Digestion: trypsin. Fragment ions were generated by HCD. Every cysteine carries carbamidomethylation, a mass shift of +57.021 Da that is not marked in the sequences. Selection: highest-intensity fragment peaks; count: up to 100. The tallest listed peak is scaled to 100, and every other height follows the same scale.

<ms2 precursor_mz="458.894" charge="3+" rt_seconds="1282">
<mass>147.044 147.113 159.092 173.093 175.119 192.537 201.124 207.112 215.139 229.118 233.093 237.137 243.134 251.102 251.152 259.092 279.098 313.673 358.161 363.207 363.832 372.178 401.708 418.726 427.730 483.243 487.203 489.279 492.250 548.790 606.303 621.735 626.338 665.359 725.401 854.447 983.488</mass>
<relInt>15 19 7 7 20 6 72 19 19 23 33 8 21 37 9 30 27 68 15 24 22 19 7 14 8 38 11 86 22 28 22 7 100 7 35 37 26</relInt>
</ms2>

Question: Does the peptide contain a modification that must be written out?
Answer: No modification to report.

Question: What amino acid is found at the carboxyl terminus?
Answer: It is arginine (R).

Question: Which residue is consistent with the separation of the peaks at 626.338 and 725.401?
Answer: The gap comes to 99.063. The residue that fits is valine (V), residue mass 99.068.

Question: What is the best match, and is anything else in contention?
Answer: YDIEEVHGSGIR
Est. probability: 0.99

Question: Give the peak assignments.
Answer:
mz,ion
175.119,y1+
201.124,DI-CO internal
215.139,IE-CO internal
229.118,DI internal
243.134,IE internal
251.102,a2+
259.092,EE internal
279.098,b2+
313.673,y6++
358.161,DIE internal
363.207,y7++
372.178,IEE internal
418.726,y8-H2O++
427.730,y8++
483.243,y9-H2O++
487.203,DIEE internal
489.279,y5+
492.250,y9++
548.790,y10++
606.303,y11++
626.338,y6+
725.401,y7+
854.447,y8+
983.488,y9+

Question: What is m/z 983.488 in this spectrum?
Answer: At m/z 983.488: y9+, corresponding to the last 9 residues (EEVHGSGIR), charge 1+.